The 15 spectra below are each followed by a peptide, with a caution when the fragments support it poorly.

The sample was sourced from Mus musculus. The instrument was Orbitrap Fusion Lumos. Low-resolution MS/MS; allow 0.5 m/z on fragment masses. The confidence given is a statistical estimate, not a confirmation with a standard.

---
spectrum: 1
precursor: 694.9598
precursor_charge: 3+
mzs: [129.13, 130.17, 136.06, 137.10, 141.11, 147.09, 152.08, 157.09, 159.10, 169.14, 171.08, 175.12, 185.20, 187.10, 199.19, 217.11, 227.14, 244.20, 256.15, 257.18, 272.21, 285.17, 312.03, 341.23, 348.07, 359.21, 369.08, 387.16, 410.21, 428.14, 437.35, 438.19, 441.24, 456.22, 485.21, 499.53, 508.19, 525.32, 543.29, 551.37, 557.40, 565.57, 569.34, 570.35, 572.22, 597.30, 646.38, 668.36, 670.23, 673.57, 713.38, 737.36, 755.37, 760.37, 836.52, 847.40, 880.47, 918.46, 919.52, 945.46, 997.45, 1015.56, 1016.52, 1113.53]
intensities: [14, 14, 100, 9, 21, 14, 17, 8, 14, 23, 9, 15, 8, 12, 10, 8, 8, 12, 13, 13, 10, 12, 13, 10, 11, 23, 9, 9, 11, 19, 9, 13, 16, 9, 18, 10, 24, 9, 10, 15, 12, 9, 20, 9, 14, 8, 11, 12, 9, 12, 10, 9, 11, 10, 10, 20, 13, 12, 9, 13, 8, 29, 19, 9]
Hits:
#1 TS(ph)SESIVSVPASSTSGS(ph)PSR [45%]
#2 TSS(ph)ESIVSVPASSTSGS(ph)PSR [15%]
#3 T(ph)SSESIVSVPASSTSGS(ph)PSR [10%]
#4 TSSESIVS(ph)VPASSTSGS(ph)PSR [10%]
The doubt is over which residue is modified.
Assigned peaks under the best match: 175.12 (y1) | 359.21 (y3) | 670.23 (y6) | 945.46 (y9) | 1113.53 (y11) | 557.40 (y11(2+)) | 485.21 (b4) | 572.22 (b5) | 244.20 (y2-H2O) | 341.23 (y3-H2O) | 760.37 (y8-H3PO4) | 847.40 (y9-H3PO4) | 918.46 (y10-H3PO4) | 1015.56 (y11-H3PO4) | 525.32 (b10-H2O(2+)) | 919.52 (y10-H3PO4 13C)

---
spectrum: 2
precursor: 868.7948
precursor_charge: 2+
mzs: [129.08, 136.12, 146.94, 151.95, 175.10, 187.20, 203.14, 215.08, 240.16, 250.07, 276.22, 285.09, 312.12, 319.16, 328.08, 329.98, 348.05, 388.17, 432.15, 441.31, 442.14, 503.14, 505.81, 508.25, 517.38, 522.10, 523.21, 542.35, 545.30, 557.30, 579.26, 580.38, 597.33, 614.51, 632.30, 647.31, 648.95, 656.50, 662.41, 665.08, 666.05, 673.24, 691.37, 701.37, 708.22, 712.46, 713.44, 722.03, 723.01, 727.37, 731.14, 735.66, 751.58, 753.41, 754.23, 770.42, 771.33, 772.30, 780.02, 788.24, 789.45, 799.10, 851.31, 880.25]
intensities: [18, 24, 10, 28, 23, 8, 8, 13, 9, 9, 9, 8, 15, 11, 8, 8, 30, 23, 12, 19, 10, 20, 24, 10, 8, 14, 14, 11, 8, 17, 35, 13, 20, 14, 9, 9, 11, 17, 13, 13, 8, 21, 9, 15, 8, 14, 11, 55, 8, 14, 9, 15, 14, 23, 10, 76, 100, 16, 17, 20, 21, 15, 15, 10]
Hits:
#1 ITDSQKS(ph)S(ph)EDS(ph)GSR [70%]
#2 ITDS(ph)QKSS(ph)EDS(ph)GSR [10%]
#3 ITDSQKS(ph)S(ph)EDSGS(ph)R [10%]
The doubt is over which residue is modified.
Assigned peaks under the best match: 175.10 (y1) | 319.16 (y3) | 215.08 (b2) | 329.98 (b3) | 545.30 (b5) | 673.24 (b6) | 388.17 (y4-H3PO4) | 503.14 (y5-H3PO4) | 632.30 (y6-H3PO4) | 312.12 (b3-H2O) | 187.20 (a2)

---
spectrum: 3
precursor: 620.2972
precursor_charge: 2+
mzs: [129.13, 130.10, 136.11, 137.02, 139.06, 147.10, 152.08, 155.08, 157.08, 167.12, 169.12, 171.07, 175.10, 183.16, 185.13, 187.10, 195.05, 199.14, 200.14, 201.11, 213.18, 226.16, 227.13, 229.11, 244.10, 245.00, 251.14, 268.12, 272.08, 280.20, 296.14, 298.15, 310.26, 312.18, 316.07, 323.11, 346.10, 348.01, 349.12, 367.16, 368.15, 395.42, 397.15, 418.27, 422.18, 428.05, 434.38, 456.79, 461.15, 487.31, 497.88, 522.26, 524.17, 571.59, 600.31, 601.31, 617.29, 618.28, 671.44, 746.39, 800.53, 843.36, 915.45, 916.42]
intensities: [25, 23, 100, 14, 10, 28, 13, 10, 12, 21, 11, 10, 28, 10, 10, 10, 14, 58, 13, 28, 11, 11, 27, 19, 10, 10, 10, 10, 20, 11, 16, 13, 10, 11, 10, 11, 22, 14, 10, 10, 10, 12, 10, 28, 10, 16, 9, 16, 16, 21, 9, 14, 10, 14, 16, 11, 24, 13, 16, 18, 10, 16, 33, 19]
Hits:
#1 LLDEALS(ph)PSSK [95%]
Assigned peaks: 147.10 (y1) | 418.27 (y4) | 227.13 (b2) | 129.13 (y1-H2O) | 487.31 (y5-H3PO4) | 600.31 (y6-H3PO4) | 671.44 (y7-H3PO4) | 800.53 (y8-H3PO4) | 915.45 (y9-H3PO4) | 524.17 (b5-H2O) | 199.14 (a2) | 571.59 (precursor-H3PO4(2+)) | 916.42 (y9-H3PO4 13C)

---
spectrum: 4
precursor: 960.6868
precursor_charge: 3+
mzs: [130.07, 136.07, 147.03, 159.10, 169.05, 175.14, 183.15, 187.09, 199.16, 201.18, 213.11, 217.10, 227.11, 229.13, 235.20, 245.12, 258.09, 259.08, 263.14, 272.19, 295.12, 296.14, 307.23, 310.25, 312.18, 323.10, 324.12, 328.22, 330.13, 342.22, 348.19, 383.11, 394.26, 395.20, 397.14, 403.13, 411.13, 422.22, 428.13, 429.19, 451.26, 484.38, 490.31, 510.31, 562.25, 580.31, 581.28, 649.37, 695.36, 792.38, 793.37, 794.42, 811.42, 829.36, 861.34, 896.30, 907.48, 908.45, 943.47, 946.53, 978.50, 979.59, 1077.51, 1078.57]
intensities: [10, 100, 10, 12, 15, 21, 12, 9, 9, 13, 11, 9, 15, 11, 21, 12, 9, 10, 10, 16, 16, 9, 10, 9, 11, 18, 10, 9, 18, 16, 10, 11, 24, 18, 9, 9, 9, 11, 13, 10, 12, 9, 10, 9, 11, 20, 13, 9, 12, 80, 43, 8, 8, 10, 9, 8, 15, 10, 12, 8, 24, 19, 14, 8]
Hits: no confident match

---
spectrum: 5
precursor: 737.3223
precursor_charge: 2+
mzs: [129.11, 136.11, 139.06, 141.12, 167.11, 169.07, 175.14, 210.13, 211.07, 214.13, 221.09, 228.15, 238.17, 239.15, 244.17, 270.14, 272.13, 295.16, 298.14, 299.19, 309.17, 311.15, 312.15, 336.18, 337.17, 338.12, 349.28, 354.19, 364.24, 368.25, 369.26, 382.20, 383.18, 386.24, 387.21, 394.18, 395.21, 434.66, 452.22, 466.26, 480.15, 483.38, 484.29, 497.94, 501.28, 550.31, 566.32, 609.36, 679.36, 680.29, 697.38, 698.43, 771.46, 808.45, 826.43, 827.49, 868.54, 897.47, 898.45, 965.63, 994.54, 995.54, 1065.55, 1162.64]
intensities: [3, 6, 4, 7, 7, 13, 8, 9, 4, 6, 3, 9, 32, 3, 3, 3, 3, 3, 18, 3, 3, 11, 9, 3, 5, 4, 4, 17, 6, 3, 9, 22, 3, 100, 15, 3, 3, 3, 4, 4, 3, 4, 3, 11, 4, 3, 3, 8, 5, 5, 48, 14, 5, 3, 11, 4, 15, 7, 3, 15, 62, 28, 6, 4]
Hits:
#1 SGS(ph)PAPAEPVDPNR [85%]
#2 S(ph)GSPAPAEPVDPNR [10%]
The doubt is over which residue is modified.
Assigned peaks under the best match: 175.14 (y1) | 386.24 (y3) | 501.28 (y4) | 697.38 (y6) | 826.43 (y7) | 897.47 (y8) | 994.54 (y9) | 497.94 (y9(2+)) | 1065.55 (y10) | 1162.64 (y11) | 480.15 (b5) | 272.13 (y2-NH3) | 368.25 (y3-H2O) | 369.26 (y3-NH3) | 680.29 (y6-NH3) | 808.45 (y7-H2O) | 214.13 (b3-H3PO4) | 311.15 (b4-H3PO4) | 382.20 (b5-H3PO4) | 550.31 (b7-H3PO4) | 452.22 (a5) | 383.18 (b5-H3PO4 13C) | 387.21 (y3 13C) | 698.43 (y6 13C) | 827.49 (y7 13C) | 898.45 (y8 13C) | 995.54 (y9 13C)

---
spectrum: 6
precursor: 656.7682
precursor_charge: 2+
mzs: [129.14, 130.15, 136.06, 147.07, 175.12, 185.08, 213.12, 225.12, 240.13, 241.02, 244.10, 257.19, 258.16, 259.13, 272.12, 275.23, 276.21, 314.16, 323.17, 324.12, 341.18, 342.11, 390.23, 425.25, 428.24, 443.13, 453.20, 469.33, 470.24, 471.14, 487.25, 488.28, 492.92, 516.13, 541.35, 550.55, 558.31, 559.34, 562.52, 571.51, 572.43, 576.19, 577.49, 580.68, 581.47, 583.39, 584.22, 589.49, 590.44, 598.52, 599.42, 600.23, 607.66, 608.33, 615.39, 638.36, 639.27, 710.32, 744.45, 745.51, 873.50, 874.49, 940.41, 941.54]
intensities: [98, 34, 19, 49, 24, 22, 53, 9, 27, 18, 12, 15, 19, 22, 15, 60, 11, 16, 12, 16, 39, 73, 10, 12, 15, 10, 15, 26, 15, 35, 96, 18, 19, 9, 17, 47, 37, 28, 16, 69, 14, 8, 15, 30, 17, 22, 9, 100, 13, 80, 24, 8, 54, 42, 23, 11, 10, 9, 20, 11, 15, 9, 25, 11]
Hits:
#1 (ac)-S(ph)DEDEKPDKK [95%]
Assigned peaks: 147.07 (y1) | 275.23 (y2) | 390.23 (y3) | 487.25 (y4) | 615.39 (y5) | 744.45 (y6) | 129.14 (y1-H2O) | 257.19 (y2-H2O) | 258.16 (y2-NH3) | 469.33 (y4-H2O) | 471.14 (b4-H3PO4) | 940.41 (b8-H3PO4) | 607.66 (precursor-H3PO4(2+)) | 488.28 (y4 13C) | 745.51 (y6 13C) | 941.54 (b8-H3PO4 13C)

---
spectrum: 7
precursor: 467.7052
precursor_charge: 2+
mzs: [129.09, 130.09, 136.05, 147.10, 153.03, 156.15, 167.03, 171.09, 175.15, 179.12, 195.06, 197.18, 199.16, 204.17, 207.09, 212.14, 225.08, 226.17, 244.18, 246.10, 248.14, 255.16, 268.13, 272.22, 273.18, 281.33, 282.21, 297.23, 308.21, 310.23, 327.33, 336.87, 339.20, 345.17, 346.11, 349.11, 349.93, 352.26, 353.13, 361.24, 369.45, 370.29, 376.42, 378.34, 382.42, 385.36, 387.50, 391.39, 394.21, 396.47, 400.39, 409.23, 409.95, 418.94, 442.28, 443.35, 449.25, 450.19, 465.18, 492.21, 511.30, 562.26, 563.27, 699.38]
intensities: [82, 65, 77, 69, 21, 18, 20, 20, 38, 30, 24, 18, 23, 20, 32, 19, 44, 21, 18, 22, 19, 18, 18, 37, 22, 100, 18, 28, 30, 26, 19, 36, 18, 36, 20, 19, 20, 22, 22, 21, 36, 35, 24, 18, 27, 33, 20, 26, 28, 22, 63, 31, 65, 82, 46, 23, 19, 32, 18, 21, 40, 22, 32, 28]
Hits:
#1 HSTPS(ph)PTK [60%]
#2 HST(ph)PSPTK [30%]
#3 HS(ph)TPSPTK [5%]
The doubt is over which residue is modified.
Assigned peaks under the best match: 147.10 (y1) | 248.14 (y2) | 345.17 (y3) | 225.08 (b2) | 129.09 (y1-H2O) | 511.30 (y5-H3PO4) | 699.38 (y7-H3PO4) | 207.09 (b2-H2O) | 308.21 (b3-H2O) | 492.21 (b5-H3PO4) | 197.18 (a2) | 418.94 (precursor-H3PO4(2+))

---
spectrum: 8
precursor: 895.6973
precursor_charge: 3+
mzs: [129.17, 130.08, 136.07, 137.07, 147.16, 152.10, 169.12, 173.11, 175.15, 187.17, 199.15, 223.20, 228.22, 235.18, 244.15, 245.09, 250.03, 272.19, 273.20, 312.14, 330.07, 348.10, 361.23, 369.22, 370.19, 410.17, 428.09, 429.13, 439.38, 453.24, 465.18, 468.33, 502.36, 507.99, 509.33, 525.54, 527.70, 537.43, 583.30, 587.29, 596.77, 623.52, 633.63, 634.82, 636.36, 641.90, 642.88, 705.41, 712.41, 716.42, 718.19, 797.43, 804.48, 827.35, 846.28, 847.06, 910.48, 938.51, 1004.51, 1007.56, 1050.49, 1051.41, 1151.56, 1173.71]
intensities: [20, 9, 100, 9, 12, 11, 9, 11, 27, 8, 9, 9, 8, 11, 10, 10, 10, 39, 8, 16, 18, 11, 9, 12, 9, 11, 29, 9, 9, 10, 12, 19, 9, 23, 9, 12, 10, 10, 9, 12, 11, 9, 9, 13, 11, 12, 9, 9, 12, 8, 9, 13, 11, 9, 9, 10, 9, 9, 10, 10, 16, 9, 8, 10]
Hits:
#1 VPHLEEVMS(ph)PVTT(ph)PT(ph)DEDVGHR [60%]
#2 VPHLEEVMS(ph)PVT(ph)TPT(ph)DEDVGHR [15%]
#3 VPHLEEVMS(ph)PVT(ph)T(ph)PTDEDVGHR [10%]
#4 VPHLEEVMSPVT(ph)T(ph)PT(ph)DEDVGHR [10%]
The doubt is over which residue is modified.
Assigned peaks under the best match: 175.15 (y1) | 312.14 (y2) | 369.22 (y3) | 468.33 (y4) | 583.30 (y5) | 712.41 (y6) | 827.35 (y7) | 705.41 (b6) | 804.48 (b7) | 910.48 (y8-H3PO4) | 1007.56 (y9-H3PO4) | 1004.51 (b9-H3PO4) | 938.51 (b16-H3PO4(2+)) | 169.12 (a2)

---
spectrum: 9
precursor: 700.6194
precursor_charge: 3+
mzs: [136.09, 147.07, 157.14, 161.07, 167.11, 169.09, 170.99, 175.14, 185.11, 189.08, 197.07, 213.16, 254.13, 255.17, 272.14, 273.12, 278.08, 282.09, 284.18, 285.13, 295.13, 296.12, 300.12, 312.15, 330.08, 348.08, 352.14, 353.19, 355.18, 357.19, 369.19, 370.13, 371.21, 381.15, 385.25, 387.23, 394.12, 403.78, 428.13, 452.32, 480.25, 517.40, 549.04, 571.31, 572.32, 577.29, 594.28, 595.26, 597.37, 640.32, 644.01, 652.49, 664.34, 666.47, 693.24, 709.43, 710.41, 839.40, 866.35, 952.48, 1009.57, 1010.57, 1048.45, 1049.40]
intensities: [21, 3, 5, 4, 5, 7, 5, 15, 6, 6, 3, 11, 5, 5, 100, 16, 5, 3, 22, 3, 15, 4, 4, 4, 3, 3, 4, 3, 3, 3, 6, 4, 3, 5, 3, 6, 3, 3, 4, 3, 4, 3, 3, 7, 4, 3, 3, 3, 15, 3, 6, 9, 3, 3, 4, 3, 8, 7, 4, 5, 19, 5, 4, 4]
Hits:
#1 TSLPDAPVGMS(ph)PES(ph)PSDPR [80%]
#2 TS(ph)LPDAPVGMSPES(ph)PSDPR [10%]
The doubt is over which residue is modified.
Assigned peaks under the best match: 175.14 (y1) | 272.14 (y2) | 387.23 (y3) | 571.31 (y5) | 189.08 (b2) | 157.14 (y1-H2O) | 254.13 (y2-H2O) | 369.19 (y3-H2O) | 640.32 (y6-H3PO4) | 385.25 (y7-H3PO4(2+)) | 517.40 (y9-H3PO4(2+)) | 709.43 (y13-H3PO4(2+)) | 284.18 (b3-H2O) | 664.34 (b7-H2O) | 161.07 (a2)

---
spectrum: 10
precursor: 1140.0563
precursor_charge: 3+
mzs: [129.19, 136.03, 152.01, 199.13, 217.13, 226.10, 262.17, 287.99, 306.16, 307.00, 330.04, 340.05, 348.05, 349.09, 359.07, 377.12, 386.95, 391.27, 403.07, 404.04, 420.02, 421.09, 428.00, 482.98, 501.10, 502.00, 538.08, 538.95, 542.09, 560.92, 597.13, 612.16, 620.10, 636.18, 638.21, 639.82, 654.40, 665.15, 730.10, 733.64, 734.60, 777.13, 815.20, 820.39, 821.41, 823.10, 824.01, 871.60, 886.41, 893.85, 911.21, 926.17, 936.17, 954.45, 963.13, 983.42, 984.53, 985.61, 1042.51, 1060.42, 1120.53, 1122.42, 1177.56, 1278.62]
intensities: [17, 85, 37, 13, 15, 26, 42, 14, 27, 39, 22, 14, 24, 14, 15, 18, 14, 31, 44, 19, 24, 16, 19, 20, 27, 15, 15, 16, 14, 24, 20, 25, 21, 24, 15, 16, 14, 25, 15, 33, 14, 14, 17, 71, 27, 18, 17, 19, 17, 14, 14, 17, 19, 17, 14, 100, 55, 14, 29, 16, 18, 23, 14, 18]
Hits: unassigned

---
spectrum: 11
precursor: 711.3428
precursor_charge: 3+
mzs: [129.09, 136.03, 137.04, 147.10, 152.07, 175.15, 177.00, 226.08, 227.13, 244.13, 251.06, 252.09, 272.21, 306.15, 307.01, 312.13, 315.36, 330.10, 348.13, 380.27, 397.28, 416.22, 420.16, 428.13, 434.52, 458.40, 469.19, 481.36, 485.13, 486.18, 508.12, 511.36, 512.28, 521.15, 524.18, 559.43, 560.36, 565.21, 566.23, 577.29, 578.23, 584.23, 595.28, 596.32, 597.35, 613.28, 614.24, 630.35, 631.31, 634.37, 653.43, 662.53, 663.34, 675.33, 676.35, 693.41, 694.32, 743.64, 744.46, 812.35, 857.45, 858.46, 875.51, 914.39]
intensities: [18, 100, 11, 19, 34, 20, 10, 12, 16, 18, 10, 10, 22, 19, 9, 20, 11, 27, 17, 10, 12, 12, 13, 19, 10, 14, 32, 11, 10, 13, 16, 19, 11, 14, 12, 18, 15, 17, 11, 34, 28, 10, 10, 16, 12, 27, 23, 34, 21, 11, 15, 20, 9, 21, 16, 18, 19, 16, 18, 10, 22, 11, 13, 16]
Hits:
#1 SRPSSDLNNSTLQS(ph)PAHLK [95%]
Assigned peaks: 147.10 (y1) | 397.28 (y3) | 565.21 (y5) | 244.13 (b2) | 428.13 (b4) | 857.45 (b8) | 486.18 (b9(2+)) | 129.09 (y1-H2O) | 634.37 (y6-H3PO4) | 875.51 (y8-H3PO4) | 469.19 (y13-H3PO4(3+)) | 226.08 (b2-H2O) | 227.13 (b2-NH3) | 613.28 (b6-NH3) | 858.46 (b8 13C)

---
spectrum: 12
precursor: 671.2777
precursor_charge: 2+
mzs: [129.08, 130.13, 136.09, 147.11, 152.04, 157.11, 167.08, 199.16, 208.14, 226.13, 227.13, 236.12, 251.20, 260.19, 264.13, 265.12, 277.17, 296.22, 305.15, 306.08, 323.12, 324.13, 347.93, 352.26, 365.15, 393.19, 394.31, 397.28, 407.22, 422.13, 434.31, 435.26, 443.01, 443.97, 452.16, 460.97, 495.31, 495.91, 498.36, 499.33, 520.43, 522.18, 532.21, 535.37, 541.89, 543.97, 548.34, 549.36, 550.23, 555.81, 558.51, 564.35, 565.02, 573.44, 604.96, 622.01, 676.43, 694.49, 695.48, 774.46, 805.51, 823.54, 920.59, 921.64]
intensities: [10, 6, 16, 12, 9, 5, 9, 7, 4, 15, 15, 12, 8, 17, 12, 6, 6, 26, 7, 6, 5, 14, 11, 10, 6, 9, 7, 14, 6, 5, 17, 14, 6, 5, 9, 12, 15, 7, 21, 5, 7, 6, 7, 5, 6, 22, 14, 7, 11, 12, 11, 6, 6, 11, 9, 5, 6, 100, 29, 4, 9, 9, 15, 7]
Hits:
#1 SS(ph)S(ph)PEPVTHLK [65%]
#2 S(ph)SS(ph)PEPVTHLK [30%]
The doubt is over which residue is modified.
Assigned peaks under the best match: 147.11 (y1) | 260.19 (y2) | 397.28 (y3) | 498.36 (y4) | 694.49 (y6) | 347.93 (y6(2+)) | 823.54 (y7) | 920.59 (y8) | 460.97 (y8(2+)) | 422.13 (b3) | 129.08 (y1-H2O) | 676.43 (y6-H2O) | 805.51 (y7-H2O) | 495.31 (y9-H3PO4(2+)) | 157.11 (b2-H3PO4) | 324.13 (b3-H3PO4) | 550.23 (b5-H3PO4) | 227.13 (a2) | 499.33 (y4 13C) | 695.48 (y6 13C) | 921.64 (y8 13C)

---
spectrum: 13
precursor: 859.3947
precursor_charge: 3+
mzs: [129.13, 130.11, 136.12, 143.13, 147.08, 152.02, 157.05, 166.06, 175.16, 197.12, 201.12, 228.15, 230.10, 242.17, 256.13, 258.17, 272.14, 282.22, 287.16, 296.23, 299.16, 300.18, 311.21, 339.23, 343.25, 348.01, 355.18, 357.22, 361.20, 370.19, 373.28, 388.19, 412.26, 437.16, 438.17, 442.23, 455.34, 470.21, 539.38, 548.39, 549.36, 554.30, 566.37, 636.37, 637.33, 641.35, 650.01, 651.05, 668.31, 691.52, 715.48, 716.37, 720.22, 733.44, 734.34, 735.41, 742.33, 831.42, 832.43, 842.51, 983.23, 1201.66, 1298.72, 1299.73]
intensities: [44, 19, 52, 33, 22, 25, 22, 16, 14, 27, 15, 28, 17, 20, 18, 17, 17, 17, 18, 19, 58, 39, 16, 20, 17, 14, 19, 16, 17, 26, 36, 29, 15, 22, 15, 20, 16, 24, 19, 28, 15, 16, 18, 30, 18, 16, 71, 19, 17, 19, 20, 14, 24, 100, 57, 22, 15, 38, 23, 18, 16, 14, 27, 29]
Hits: not identified

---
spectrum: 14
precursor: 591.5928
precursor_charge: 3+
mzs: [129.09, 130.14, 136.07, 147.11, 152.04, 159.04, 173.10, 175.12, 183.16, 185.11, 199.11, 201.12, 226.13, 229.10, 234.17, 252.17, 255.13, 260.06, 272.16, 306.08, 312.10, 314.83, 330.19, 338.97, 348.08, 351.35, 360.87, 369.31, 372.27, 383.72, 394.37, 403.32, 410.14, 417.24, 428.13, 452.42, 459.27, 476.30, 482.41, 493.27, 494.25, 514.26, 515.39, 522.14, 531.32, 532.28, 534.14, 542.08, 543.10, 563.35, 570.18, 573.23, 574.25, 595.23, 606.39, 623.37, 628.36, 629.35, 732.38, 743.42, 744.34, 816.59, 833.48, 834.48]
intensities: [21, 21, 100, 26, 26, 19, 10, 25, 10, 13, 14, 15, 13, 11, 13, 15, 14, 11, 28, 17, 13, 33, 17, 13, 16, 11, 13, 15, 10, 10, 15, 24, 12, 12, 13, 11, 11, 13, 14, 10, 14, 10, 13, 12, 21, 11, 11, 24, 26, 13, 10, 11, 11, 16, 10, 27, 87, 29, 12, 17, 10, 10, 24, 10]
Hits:
#1 GSEEHT(ph)PLVDPQMPR [85%]
#2 GS(ph)EEHTPLVDPQMPR [15%]
The doubt is over which residue is modified.
Assigned peaks under the best match: 175.12 (y1) | 272.16 (y2) | 531.32 (y4) | 628.36 (y5) | 314.83 (y5(2+)) | 743.42 (y6) | 514.26 (y4-NH3) | 360.87 (b7-H3PO4(2+)) | 417.24 (b8-H3PO4(2+)) | 403.32 (y3 or b4) | 629.35 (y5 13C) | 744.34 (y6 13C)

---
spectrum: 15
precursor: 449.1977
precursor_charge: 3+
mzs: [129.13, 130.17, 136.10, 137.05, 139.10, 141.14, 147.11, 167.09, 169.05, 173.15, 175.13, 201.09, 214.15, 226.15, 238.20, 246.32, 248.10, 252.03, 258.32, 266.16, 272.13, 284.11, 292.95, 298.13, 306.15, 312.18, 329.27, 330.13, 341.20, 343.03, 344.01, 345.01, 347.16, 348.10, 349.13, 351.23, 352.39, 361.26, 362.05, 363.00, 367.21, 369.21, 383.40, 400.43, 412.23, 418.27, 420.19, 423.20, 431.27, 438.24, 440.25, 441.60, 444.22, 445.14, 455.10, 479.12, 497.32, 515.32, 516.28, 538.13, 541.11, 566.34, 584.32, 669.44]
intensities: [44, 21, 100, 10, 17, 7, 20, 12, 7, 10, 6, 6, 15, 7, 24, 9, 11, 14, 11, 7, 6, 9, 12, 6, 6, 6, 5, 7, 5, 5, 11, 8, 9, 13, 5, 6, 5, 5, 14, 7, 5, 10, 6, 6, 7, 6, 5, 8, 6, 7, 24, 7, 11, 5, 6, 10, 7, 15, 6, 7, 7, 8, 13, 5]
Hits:
#1 S(ph)PAEAKS(ph)PATVK [99%]
Assigned peaks: 147.11 (y1) | 246.32 (y2) | 347.16 (y3) | 418.27 (y4) | 515.32 (y5) | 258.32 (y5(2+)) | 129.13 (y1-H2O) | 584.32 (y6-H3PO4) | 292.95 (y6-H3PO4(2+)) | 167.09 (b2-H3PO4) | 238.20 (b3-H3PO4) | 438.24 (b5-H3PO4) | 566.34 (b6-H3PO4) | 516.28 (y5 13C)